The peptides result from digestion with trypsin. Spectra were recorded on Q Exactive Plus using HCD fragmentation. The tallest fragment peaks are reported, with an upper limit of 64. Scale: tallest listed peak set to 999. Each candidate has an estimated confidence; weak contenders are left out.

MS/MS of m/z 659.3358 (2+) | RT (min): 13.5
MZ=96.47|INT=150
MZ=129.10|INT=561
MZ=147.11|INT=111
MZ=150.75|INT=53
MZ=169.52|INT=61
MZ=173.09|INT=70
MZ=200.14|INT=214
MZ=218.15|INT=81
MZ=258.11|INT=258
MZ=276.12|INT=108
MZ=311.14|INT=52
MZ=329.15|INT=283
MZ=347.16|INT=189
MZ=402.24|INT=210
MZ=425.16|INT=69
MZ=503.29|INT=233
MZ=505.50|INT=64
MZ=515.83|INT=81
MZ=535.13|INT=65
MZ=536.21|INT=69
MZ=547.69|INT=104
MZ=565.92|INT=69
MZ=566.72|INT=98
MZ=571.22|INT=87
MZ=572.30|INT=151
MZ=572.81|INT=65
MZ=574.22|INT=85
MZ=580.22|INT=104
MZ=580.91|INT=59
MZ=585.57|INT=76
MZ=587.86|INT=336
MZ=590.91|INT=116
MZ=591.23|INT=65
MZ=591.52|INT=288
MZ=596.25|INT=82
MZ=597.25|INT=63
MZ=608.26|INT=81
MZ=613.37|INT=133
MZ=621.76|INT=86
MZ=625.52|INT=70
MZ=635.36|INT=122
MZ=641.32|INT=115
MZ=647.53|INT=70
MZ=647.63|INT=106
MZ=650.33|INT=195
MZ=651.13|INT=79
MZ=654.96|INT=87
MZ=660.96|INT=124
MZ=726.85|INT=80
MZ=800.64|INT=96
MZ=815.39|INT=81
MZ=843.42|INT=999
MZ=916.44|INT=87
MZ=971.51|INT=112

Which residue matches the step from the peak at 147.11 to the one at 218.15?
Delta = 71.04; match: alanine (A) (residue mass 71.04).

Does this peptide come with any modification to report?
No reportable modification.

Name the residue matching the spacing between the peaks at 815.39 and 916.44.
gap=101.05; residue=threonine (T); residue mass=101.05

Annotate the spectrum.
{"147.11": "y1", "218.15": "y2", "402.24": "y4", "503.29": "y5", "843.42": "y8", "971.51": "y9", "276.12": "b3", "347.16": "b4", "572.30": "b6", "815.39": "b8", "916.44": "b9", "129.10": "y1-H2O", "200.14": "y2-H2O", "258.11": "b3-H2O", "329.15": "b4-H2O", "650.33": "precursor-H2O²⁺", "173.09": "int TA"}

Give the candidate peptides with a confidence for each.
SSTAKPQDTPSAK (0.99)

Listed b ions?
b3, b4, b6, b8 and b9.

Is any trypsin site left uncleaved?
It has none.

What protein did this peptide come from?
HIG1 domain-containing protein (WBGene00203887, A0A2A6CZ08, Pristionchus pacificus), residues 20 to 32.

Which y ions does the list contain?
y1, y2, y4, y5, y8 and y9.